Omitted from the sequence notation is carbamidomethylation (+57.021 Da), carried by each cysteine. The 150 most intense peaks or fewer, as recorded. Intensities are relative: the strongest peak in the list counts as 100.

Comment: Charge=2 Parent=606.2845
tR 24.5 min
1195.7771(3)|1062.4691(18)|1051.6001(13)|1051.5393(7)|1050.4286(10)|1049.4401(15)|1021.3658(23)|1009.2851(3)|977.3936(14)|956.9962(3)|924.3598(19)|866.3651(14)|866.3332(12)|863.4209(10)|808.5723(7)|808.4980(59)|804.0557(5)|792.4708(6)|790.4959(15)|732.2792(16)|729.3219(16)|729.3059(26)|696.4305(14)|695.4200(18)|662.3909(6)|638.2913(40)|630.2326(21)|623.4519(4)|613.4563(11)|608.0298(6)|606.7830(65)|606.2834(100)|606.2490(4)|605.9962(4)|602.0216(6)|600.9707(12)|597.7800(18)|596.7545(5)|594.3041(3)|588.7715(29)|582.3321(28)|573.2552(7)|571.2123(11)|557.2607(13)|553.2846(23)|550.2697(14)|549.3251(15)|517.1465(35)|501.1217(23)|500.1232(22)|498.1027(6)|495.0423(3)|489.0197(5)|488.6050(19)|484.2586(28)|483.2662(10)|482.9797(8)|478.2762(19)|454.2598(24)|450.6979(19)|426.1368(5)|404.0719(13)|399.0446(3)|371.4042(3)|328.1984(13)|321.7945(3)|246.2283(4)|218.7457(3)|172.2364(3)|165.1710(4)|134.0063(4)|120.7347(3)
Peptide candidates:
- CY[+79.9663]LLVHQAK: 99%
Elemental formula: C51H83N14O16PS
Monoisotopic mass: 1210.5570 Da
Error: -2.1 ppm
Matched intensity: 43%
Bond coverage: 6 of 8
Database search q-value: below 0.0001
Protein match: RNA cytosine C(5)-methyltransferase NSUN2 (NSUN2, Q08J23)
Protein's organism: Homo sapiens
Measured neutral mass: 1210.554 Da
Order not shown by the fragments: Q7-K9
Peak labels: y3-H2O at 328.20, b2 at 404.07, int. LVHQ at 478.28, y4 at 483.27, b3 at 517.15, y5 at 582.33, precursor-NH3^2 at 597.78, precursor^2 at 606.28, precursor^2 M+1 at 606.78, b4 at 630.23, y6 at 695.42, b5 at 729.31, y7 at 808.50, b6 at 866.37, b7-NH3 at 977.39, y8 at 1051.54

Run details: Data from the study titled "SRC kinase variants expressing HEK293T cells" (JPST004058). Species of origin: Homo sapiens. Recorded for this sample: strain: HEK293T; material: cell lysate; extract: TiO2 phosphopeptide enrichment. enzyme=trypsin.